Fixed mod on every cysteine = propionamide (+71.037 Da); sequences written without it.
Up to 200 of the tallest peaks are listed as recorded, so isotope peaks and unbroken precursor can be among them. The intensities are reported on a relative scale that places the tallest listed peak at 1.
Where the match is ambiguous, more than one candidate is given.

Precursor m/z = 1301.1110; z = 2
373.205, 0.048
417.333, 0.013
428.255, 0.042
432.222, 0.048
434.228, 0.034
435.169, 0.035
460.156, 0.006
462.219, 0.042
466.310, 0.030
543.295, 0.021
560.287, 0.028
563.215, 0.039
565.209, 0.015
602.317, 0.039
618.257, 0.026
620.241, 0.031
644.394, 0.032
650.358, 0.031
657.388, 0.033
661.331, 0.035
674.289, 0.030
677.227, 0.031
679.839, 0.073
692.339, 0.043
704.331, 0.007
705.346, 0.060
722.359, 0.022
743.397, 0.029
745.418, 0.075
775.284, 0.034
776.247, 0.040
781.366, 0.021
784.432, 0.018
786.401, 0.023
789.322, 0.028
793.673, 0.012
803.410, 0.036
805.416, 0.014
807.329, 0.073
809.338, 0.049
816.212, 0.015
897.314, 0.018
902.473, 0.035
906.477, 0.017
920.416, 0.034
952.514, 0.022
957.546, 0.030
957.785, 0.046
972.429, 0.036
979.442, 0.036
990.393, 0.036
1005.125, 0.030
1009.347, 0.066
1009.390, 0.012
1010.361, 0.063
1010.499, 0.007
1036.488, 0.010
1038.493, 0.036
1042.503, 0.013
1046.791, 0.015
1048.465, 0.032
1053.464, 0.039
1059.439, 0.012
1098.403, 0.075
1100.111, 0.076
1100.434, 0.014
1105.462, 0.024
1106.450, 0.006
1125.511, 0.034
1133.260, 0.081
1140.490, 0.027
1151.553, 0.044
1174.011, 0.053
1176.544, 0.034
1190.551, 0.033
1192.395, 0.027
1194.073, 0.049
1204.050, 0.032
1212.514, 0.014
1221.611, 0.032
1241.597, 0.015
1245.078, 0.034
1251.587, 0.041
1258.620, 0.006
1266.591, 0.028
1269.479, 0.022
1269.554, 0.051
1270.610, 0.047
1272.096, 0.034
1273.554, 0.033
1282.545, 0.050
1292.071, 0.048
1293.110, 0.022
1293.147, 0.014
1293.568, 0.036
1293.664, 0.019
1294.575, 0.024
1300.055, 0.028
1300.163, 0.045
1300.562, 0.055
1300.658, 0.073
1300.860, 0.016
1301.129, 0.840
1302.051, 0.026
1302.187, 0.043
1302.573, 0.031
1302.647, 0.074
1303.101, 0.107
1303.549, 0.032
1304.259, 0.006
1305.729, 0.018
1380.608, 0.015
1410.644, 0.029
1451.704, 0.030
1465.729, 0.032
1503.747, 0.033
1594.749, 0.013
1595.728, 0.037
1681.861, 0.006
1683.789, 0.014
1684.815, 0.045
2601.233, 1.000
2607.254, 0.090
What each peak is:
432.222	y(4)
560.287	y(5) +Q
704.331	y(7) +GS
803.410	y(8) +V
902.473	y(9) +V
1190.551	y(11) +NC
1594.749	y(15)
563.215	b(5)
807.329	b(7) +ML
920.416	b(8) +I
677.227	b(6)-17
789.322	b(7)-18
Sequence: SQMESMLISGYALNCVVGSQGMPK, probability 0.90
PTMs: only the fixed ones
Theoretical neutral mass: 2600.2107 Da
Intensity explained: 7%
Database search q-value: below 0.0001

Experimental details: Sample: Homo sapiens. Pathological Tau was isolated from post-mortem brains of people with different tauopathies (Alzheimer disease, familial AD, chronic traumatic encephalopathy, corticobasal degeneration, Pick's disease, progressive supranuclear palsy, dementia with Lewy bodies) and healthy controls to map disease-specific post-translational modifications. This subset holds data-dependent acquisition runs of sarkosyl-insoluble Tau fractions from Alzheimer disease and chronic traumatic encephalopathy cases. Sample conditions: material: cerebral cortex; clinical group: Alzheimer disease; extract: sarkosyl-insoluble fraction. The proteins underwent trypsin digestion. Analysis was carried out on timsTOF Pro.